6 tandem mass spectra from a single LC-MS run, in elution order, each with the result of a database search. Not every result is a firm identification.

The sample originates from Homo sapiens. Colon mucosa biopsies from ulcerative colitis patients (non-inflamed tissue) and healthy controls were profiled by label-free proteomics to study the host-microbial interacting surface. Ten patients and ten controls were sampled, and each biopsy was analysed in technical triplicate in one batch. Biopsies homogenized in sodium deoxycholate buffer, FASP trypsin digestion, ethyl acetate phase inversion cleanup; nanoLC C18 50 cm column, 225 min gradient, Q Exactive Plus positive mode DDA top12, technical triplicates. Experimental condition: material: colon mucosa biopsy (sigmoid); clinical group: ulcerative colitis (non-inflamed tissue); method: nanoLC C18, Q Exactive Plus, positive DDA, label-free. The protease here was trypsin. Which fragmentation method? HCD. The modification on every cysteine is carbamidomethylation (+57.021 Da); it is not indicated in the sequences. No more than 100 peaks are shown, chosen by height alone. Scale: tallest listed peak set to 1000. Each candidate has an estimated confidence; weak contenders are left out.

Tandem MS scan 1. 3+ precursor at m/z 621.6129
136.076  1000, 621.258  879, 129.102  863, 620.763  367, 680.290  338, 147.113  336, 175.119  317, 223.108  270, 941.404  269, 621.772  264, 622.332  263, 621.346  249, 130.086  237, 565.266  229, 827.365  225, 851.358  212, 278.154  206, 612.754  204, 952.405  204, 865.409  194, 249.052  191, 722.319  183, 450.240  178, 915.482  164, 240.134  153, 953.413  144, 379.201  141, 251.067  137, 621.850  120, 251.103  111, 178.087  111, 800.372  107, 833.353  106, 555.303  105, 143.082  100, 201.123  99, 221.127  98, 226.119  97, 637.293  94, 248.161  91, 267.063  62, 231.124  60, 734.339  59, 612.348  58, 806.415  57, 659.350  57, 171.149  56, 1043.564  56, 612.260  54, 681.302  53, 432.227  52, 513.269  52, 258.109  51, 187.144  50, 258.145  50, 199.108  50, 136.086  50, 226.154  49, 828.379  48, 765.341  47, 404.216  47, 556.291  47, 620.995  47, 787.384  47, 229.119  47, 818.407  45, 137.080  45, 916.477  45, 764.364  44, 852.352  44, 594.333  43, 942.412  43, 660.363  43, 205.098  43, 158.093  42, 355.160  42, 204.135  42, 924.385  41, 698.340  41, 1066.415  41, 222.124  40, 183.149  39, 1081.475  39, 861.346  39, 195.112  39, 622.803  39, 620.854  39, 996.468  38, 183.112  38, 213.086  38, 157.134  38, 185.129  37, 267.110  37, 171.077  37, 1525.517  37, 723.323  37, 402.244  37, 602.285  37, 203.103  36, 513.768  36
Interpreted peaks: 147.113 -> y1 | 278.154 -> y2 | 379.201 -> y3 | 450.240 -> y4 | 565.266 -> y5 | 680.290 -> y6 | 827.365 -> y7 | 251.103 -> b2 | 765.341 -> b6 | 129.102 -> y1-H2O | 130.086 -> y1-NH3 | 432.227 -> y4-H2O | 924.385 -> y8-H2O | 223.108 -> a2 | 136.076 -> imm Y | 137.080 -> imm Y isotope
Peptide: YSEKQERN[Deamidated]FDDATMK - 0.55; YSEKQER[Deamidated]NFDDATMK - 0.25; YSEKQ[Deamidated]ERNFDDATMK - 0.15

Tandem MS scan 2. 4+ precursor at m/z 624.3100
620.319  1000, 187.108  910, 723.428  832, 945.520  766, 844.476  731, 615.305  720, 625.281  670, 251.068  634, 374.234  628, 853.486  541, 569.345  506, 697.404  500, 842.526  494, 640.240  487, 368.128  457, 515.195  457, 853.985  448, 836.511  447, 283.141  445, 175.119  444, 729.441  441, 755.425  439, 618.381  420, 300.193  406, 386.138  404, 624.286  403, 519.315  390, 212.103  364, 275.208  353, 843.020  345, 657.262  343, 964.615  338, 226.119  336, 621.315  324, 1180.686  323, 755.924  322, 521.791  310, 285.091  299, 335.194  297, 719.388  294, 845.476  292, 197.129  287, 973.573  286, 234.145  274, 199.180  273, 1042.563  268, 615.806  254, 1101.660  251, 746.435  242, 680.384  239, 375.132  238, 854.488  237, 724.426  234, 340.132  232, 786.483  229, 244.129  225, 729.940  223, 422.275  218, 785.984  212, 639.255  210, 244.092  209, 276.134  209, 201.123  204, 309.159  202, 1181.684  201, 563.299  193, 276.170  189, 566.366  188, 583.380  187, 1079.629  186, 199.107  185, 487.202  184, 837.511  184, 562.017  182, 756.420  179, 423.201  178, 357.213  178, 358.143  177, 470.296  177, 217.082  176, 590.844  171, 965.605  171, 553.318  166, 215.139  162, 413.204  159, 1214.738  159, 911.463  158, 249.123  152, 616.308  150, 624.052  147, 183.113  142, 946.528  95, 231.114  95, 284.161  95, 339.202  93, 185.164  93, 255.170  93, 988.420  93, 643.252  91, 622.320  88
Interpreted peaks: 175.119 -> y1 | 553.318 -> y4 | 723.428 -> y6 | 836.511 -> y7 | 964.615 -> y8 | 1079.629 -> y9 | 1180.686 -> y10 | 590.844 -> y10^2+ | 755.425 -> y13^2+ | 853.486 -> y15^2+ | 563.299 -> y20^4+ | 244.092 -> b2 | 375.132 -> b3 | 657.262 -> b6 | 844.476 -> y15-H2O^2+ | 945.520 -> y17-H2O^2+ | 639.255 -> b6-H2O | 640.240 -> b6-NH3 | 283.141 -> int(PNA) | 284.161 -> int(PVS) | 357.213 -> int(DKL) | 413.204 -> int(PVSE) | 724.426 -> y6 isotope | 755.924 -> y13^2+ isotope | 756.420 -> y13^2+ 2nd isotope | 837.511 -> y7 isotope | 853.985 -> y15^2+ isotope | 854.488 -> y15^2+ 2nd isotope | 1181.684 -> y10 isotope
Peptide: QDMPNAMPVSELTDKLGLQHLR picked at isotope +1 - 0.90

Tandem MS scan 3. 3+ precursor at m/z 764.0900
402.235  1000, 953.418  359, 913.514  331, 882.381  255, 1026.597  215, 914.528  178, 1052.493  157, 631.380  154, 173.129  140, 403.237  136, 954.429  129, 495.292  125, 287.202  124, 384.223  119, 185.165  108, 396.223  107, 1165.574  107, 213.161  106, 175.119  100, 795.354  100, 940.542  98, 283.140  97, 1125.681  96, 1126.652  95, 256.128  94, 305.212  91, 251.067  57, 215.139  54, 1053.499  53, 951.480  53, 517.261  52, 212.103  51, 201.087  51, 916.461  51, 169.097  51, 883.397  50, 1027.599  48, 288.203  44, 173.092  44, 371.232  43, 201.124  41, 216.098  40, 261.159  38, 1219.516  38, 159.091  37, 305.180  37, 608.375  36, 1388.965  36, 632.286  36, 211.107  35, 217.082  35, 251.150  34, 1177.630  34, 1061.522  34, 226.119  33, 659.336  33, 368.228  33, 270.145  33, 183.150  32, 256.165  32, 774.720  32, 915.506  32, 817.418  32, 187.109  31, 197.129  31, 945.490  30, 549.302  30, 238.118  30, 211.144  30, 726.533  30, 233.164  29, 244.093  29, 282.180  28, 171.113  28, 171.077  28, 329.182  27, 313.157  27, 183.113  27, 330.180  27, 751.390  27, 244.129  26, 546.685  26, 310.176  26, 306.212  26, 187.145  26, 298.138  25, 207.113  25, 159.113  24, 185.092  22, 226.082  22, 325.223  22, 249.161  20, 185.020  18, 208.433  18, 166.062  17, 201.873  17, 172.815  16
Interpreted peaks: 305.180 -> y3 | 402.235 -> y4 | 517.261 -> y5 | 632.286 -> y6 | 795.354 -> y7 | 882.381 -> y8 | 953.418 -> y9 | 1052.493 -> y10 | 1165.574 -> y11 | 261.159 -> b2 | 631.380 -> b5 | 913.514 -> b9 | 1026.597 -> b10 | 384.223 -> y4-H2O | 233.164 -> a2 | 171.113 -> int(VA) | 183.150 -> int(IP-CO) | 185.165 -> int(LV-CO) | 211.144 -> int(IP) | 212.103 -> int(PGG) | 213.161 -> int(LV) | 238.118 -> int(PGT-H2O) | 256.128 -> int(PGT) | 283.140 -> int(PGGA) | 396.223 -> int(PGGAL) | 495.292 -> int(PGGALV) | 403.237 -> y4 isotope | 954.429 -> y9 isotope | 1027.599 -> b10 isotope | 1053.499 -> y10 isotope
Peptide: FLKEIPGGALVLVASYDDPGTK - 0.90

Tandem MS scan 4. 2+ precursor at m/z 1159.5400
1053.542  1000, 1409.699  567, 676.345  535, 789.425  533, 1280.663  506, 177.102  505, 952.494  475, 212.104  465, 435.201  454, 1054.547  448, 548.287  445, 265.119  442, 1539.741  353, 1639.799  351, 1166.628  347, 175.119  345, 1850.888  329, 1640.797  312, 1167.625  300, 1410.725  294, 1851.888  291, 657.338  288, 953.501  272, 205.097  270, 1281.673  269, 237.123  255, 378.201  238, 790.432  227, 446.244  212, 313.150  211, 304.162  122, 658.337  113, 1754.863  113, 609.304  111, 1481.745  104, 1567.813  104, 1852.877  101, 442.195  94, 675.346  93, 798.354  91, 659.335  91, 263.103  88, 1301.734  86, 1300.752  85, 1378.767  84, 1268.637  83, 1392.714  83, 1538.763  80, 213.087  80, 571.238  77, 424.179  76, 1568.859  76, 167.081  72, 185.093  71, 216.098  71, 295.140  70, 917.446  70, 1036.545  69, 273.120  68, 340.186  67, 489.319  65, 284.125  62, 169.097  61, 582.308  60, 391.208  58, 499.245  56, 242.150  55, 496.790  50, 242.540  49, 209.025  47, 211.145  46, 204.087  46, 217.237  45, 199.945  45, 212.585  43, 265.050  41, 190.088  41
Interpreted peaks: 175.119 -> y1 | 304.162 -> y2 | 435.201 -> y3 | 548.287 -> y4 | 676.345 -> y5 | 789.425 -> y6 | 952.494 -> y7 | 1053.542 -> y8 | 1166.628 -> y9 | 1280.663 -> y10 | 1409.699 -> y11 | 1538.763 -> y12 | 1639.799 -> y13 | 1850.888 -> y15 | 205.097 -> b2 | 917.446 -> y15-NH3^2+ | 177.102 -> a2 | 185.093 -> int(DP-CO) | 212.104 -> int(PN) | 213.087 -> int(DP) | 216.098 -> int(NT) | 237.123 -> int(TY-CO) | 242.150 -> int(LQ) | 263.103 -> int(FD) | 265.119 -> int(TY) | 295.140 -> int(PNT-H2O) | 313.150 -> int(PNT) | 378.201 -> int(LTY) | 442.195 -> int(PNTE) | 571.238 -> int(PNTEE) | 790.432 -> y6 isotope | 953.501 -> y7 isotope | 1054.547 -> y8 isotope | 1167.625 -> y9 isotope | 1281.673 -> y10 isotope | 1640.797 -> y13 isotope | 1851.888 -> y15 isotope | 1852.877 -> y15 2nd isotope
Peptide: GFFDPNTEENLTYLQLMER picked at isotope +1 - 0.65; GFFDPN[Deamidated]TEENLTYLQLMER - 0.25

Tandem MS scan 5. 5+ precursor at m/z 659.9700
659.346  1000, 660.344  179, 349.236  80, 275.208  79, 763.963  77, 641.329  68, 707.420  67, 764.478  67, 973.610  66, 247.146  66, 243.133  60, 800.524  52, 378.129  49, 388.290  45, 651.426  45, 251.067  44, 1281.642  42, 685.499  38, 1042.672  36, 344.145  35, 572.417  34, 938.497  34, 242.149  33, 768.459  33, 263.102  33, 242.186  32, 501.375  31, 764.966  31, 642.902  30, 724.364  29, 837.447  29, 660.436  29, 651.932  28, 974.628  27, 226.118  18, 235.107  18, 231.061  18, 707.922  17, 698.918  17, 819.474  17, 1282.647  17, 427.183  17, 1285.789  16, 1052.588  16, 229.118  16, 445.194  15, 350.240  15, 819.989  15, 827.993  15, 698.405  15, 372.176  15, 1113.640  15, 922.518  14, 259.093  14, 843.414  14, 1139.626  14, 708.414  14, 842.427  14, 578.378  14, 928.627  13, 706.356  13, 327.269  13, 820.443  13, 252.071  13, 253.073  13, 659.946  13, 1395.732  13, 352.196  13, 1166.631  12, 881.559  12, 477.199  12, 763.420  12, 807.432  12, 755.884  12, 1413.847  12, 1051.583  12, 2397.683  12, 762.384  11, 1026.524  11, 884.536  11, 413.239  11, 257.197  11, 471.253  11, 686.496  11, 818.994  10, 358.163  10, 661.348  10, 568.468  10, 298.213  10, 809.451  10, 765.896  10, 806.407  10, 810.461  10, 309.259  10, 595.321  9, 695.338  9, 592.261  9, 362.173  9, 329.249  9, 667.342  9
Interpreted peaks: 275.208 -> y2 | 388.290 -> y3 | 501.375 -> y4 | 572.417 -> y5 | 685.499 -> y6 | 800.524 -> y7 | 928.627 -> y8 | 1042.672 -> y9 | 578.378 -> y10^2+ | 642.902 -> y11^2+ | 1413.847 -> y12 | 707.420 -> y12^2+ | 763.963 -> y13^2+ | 827.993 -> y14^2+ | 884.536 -> y15^2+ | 1113.640 -> y19^2+ | 247.146 -> b2 | 362.173 -> b3 | 477.199 -> b4 | 257.197 -> y2-H2O | 698.405 -> y12-H2O^2+ | 698.918 -> y12-NH3^2+ | 818.994 -> y14-H2O^2+ | 819.474 -> y14-NH3^2+ | 755.884 -> b13-NH3^2+ | 298.213 -> int(LAL) | 344.145 -> int(DDL) | 352.196 -> int(TLH) | 358.163 -> int(DLE) | 372.176 -> int(IEE) | 378.129 -> int(FDD) | 413.239 -> int(DLAL) | 445.194 -> int(DDLT) | 686.496 -> y6 isotope | 707.922 -> y12^2+ isotope
Peptide: VFDDLTLHKTDLEIQIEELNKDLALLKK picked at isotope +1 - 0.90

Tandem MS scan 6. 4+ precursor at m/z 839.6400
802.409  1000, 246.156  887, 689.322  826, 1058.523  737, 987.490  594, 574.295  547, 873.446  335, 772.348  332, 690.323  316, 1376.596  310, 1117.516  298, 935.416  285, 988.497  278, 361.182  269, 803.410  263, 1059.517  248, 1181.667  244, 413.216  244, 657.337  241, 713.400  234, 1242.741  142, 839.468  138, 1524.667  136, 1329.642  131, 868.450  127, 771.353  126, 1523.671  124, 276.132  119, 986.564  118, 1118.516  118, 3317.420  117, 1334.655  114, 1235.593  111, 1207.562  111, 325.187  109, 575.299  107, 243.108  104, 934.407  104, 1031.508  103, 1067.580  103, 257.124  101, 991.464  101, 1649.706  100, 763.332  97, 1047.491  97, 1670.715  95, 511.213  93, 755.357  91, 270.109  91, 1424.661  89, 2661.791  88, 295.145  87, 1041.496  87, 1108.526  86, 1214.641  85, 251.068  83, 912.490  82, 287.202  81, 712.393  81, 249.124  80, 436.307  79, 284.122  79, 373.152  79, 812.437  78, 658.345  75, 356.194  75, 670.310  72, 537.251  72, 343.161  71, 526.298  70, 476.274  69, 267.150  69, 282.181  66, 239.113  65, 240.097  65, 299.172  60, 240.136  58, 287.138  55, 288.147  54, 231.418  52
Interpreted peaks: 246.156 -> y2 | 361.182 -> y3 | 574.295 -> y5 | 689.322 -> y6 | 802.409 -> y7 | 873.446 -> y8 | 987.490 -> y9 | 1058.523 -> y10 | 1329.642 -> y13 | 755.357 -> b7 | 868.450 -> b8 | 1031.508 -> b9 | 1376.596 -> b12 | 1523.671 -> b13 | 1670.715 -> b14 | 1041.496 -> y10-NH3 | 257.124 -> int(ANA) | 267.150 -> int(FF-CO) | 270.109 -> int(GPD) | 276.132 -> int(FQ) | 295.145 -> int(FF) | 299.172 -> int(NAL) | 343.161 -> int(LDN) | 356.194 -> int(VANA) | 575.299 -> y5 isotope | 690.323 -> y6 isotope | 803.410 -> y7 isotope | 988.497 -> y9 isotope | 1524.667 -> b13 isotope
Peptide: VGPDTERIYDDDFFQN[Deamidated]LDGVANALDNVDAR - 0.50; VGPDTERIYDDDFFQ[Deamidated]NLDGVANALDNVDAR - 0.40; VGPDTERIYDDDFFQNLDGVANALDNVDAR picked at isotope +1 - 0.10